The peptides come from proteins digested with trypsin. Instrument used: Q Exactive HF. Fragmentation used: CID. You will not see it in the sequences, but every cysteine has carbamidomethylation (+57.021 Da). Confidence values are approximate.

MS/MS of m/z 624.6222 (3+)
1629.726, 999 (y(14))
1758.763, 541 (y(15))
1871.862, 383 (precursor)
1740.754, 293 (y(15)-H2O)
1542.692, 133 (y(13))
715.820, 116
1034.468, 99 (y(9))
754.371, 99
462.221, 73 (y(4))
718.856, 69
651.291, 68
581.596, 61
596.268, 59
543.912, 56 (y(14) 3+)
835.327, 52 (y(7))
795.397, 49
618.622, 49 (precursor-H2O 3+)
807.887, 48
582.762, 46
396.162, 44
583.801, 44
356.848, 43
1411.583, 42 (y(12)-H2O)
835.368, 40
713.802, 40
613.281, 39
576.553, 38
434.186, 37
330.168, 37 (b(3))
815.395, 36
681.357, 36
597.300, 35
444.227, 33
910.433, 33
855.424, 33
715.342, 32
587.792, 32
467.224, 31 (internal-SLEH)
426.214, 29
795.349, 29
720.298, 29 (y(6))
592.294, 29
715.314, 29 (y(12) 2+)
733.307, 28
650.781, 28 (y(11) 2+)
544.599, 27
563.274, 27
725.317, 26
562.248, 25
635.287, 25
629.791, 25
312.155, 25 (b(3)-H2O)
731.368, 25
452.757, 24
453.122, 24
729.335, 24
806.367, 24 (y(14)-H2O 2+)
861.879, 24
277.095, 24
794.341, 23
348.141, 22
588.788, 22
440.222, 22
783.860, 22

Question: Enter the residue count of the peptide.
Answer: Number of residues: 16.

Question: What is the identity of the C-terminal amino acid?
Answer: K, lysine.

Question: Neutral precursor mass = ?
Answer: It is 1870.845 Da, since (m/z − 1.00728) × 3 gives that value.

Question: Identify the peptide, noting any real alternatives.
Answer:
1. IESLEHEKADEEEEGK (secure)